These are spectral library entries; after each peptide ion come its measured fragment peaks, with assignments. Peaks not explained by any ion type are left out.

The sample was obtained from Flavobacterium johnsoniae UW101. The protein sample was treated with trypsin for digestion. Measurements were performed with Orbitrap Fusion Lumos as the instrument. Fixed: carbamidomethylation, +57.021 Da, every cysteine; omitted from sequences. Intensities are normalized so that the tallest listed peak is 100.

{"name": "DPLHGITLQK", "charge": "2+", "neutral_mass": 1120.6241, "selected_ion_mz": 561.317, "peaks": {"110.070": [8, "imm(H)"], "129.101": [100, "y1-H2O"], "130.085": [4, "y1-NH3"], "147.111": [6, "y1"], "185.091": [4, "a2"], "213.085": [5, "b2"], "257.159": [3, "y2-H2O"], "258.143": [4, "y2-NH3"], "398.735": [10, "y7++"], "463.227": [3, "b4"], "503.803": [7, "y9++"], "659.404": [10, "y6"], "716.371": [4, "b7-H2O"], "734.378": [5, "b7"], "796.462": [11, "y7"], "829.455": [4, "b8-H2O"]}}
Certainty: 0.99